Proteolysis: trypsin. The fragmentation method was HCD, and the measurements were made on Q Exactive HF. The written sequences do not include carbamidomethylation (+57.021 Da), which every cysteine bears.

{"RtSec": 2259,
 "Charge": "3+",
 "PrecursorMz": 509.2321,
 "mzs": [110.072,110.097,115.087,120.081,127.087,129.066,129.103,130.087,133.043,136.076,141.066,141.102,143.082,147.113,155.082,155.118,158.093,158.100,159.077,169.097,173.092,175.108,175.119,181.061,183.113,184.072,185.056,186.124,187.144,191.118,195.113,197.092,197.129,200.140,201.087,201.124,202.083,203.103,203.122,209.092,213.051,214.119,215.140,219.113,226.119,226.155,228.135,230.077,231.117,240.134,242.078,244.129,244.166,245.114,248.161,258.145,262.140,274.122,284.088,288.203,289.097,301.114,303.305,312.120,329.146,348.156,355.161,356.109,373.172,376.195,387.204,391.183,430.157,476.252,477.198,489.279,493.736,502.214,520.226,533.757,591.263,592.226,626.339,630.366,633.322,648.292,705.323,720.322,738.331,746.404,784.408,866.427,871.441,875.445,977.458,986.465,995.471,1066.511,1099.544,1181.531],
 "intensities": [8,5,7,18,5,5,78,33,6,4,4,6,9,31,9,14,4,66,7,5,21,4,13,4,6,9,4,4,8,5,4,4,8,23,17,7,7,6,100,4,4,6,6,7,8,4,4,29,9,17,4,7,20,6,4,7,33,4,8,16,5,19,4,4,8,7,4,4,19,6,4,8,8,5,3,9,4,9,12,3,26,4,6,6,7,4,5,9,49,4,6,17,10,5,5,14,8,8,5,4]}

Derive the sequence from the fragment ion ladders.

The precursor is at m/z 509.2321, its charge is 3+, and its neutral mass is 1524.674 Da.

y series, read from the C-terminus, beginning at water plus a proton (19.018):
y1 147.113: +128.095 = K
y2 262.140: +115.027 = D
y3 391.183: +129.043 = E
y4 520.226: +129.043 = E
y5 591.263: +71.037 = A
y6 738.331: +147.068 = F
y7 866.427: +128.096 = K
y8 995.471: +129.044 = E
y9 1066.511: +71.040 = A
y10 1181.531: +115.020 = D
From the final y ion to the full peptide (MH+): 344.15 = a gap, left open

These steps get as far as {344.15}DAEKFAEEDK, leaving the gaps open.

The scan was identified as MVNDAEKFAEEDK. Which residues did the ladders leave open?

MVN weighs 344.152, for the gap of 344.15.
Whole peptide: calculated 1524.677 Da, measured 1524.674.

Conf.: fairly high
Peak assignments: 120.081 -> Imm-F, 129.103 -> y1-H2O, 130.087 -> y1-NH3, 147.113 -> y1, 203.122 -> a2, 231.117 -> b2, 244.129 -> y2-H2O, 245.114 -> y2-NH3, 262.140 -> y2, 301.114 -> int. NDA, 329.146 -> int. VND, 348.156 -> int. FAE, 373.172 -> y3-H2O, 391.183 -> y3, 430.157 -> int. NDAE, 476.252 -> int. AEKF, 477.198 -> int. FAEE, 502.214 -> y4-H2O, 520.226 -> y4, 533.757 -> y9++, 591.263 -> y5, 648.292 -> y11++, 720.322 -> y6-H2O, 738.331 -> y6, 866.427 -> y7, 977.458 -> y8-H2O, 995.471 -> y8, 1066.511 -> y9, 1181.531 -> y10